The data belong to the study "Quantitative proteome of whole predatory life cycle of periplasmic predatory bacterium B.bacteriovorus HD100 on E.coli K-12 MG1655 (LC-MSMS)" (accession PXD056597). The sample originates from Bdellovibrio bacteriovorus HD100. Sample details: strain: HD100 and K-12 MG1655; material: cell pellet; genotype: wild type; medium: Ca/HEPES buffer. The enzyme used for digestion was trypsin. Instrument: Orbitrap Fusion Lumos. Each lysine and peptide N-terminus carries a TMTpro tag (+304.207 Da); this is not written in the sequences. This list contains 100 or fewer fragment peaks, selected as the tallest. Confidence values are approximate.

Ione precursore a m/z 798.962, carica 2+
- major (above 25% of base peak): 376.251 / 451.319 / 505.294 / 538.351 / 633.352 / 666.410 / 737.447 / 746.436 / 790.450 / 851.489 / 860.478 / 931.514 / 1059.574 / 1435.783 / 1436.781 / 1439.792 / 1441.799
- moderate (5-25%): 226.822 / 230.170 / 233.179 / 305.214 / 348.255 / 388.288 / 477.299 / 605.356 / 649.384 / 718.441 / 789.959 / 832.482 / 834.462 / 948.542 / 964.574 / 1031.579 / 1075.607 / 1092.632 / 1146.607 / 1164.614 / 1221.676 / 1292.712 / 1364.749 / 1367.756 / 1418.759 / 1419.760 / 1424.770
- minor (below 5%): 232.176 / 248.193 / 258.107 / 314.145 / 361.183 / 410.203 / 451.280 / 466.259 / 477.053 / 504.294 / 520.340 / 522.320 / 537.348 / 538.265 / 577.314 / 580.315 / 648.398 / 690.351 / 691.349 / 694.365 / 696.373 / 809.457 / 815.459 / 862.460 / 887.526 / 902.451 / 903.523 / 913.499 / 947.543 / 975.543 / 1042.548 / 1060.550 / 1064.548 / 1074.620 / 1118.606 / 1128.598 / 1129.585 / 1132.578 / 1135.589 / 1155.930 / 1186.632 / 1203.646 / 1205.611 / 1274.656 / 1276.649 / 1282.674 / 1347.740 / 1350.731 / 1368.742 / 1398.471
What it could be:
1) AEQINAQSK (very strong, 99%)
Modifications: only the fixed ones | Molecular formula: C56[13C]14H119N15[15N]4O22 | Monoisotopic mass: 1595.9128 Da | Intensity explained: 57% | Bonds covered: 8 of 8 | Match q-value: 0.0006 | Source protein: Uncharacterized protein (Bd2030, Q6MLI0) | Protein positions: 86-94 | Stretches of unproven order: none
Peak identities:
  258.107 internal-EQ
  305.214 tag ion
  314.145 internal-NAQ
  348.255 a1
  376.251 b1
  451.319 y1
  477.299 a2
  505.294 b2
  520.340 y2-H2O
  538.351 y2
  605.356 a3
  633.352 b3
  648.398 y3-H2O
  649.384 y3-NH3
  666.410 y3
  718.441 a4
  737.447 y4
  746.436 b4
  789.959 p-H2O^2+
  790.450 p-NH3^2+
  832.482 a5
  834.462 y5-NH3
  851.489 y5
  860.478 b5
  903.523 a6
  913.499 b6-H2O
  931.514 b6
  947.543 y6-NH3
  964.574 y6
  1031.579 a7
  1042.548 b7-NH3
  1059.574 b7
  1074.620 y7-H2O
  1075.607 y7-NH3
  1092.632 y7
  1118.606 a8
  1128.598 b8-H2O
  1129.585 b8-NH3
  1146.607 b8
  1221.676 y8